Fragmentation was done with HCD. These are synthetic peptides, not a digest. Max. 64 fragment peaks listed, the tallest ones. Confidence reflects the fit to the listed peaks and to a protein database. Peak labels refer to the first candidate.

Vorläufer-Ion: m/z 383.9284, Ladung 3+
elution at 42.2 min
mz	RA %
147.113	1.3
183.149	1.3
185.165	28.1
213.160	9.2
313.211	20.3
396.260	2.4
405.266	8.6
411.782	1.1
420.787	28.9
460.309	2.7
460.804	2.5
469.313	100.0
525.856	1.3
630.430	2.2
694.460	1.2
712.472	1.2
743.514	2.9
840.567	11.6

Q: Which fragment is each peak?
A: 147.113 y(1) +K; 630.430 y(5); 743.514 y(6) +L; 840.567 y(7) +P; 420.787 y(7)^2; 469.313 y(8)^2 +P; 313.211 y(8)^3; 525.856 y(9)^2 +L; 213.160 b(2) +VL; 411.782 y(7)-H2O^2; 460.309 y(8)-H2O^2; 460.804 y(8)-NH3^2; 185.165 a(2); 694.460 internal PLTRIL

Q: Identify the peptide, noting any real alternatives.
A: VLPPLTRILK
Confidence in the match: confident